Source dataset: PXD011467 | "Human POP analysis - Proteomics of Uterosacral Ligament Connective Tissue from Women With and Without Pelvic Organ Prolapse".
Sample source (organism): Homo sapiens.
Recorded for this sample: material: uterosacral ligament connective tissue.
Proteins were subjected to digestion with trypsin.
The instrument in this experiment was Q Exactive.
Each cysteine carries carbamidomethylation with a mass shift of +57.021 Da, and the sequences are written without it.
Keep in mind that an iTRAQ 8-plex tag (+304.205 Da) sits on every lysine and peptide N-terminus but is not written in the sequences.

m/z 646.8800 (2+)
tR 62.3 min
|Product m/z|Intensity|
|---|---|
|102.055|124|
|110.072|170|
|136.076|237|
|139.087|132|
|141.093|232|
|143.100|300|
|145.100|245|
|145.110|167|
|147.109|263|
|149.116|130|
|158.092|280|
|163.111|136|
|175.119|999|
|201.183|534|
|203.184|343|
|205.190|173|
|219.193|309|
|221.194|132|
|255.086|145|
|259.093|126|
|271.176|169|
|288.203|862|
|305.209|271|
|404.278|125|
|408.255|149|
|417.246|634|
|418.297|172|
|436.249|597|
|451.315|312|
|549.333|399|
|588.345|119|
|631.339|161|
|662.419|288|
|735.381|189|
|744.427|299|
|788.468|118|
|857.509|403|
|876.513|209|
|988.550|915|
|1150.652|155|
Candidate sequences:
1) MLLVDELR	0.99
Formula: C50[13C]7H101N14[15N]O16S; Backbone bonds with an ion: 6 of 7; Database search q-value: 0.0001; Organism: Homo sapiens
Labelled peaks:
ion	m/z
imm E	102.055
y1-NH3	158.092
y1	175.119
y2-NH3	271.176
y2	288.203
a1	408.255
y3	417.246
b1	436.249
b2	549.333
y5	631.339
b3	662.419
y6	744.427
y7	857.509
b5	876.513